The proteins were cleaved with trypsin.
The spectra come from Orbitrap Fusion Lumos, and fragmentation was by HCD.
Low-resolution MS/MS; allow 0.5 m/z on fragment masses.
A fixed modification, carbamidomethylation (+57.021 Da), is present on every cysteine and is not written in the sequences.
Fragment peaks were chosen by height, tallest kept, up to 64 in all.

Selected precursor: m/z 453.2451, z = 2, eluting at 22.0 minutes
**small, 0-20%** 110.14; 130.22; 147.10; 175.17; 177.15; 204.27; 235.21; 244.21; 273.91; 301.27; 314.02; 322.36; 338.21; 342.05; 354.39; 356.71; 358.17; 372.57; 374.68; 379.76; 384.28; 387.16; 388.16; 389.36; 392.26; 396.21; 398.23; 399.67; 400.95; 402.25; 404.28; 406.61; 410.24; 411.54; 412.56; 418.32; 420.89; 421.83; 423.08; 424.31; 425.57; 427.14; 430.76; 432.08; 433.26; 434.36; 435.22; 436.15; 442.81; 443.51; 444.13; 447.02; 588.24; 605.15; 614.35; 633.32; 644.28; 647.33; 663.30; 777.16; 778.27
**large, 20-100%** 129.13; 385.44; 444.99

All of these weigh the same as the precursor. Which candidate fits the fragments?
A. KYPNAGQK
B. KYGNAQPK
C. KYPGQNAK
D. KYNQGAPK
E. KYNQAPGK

KYNQAPGK, listed as E. The b and y ion matches total 5 for A, 8 for B, 5 for C, 8 for D and 10 for E.

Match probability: 0.99
Fragment matches:
y1-H2O 129.13
y1 147.10
y2 204.27
y3 301.27
b3-H2O 388.16
y7^2 or b3-NH3 389.36
p-H2O^2 444.13
b5-NH3 588.24
y6 614.35
y7 777.16
y7+i 778.27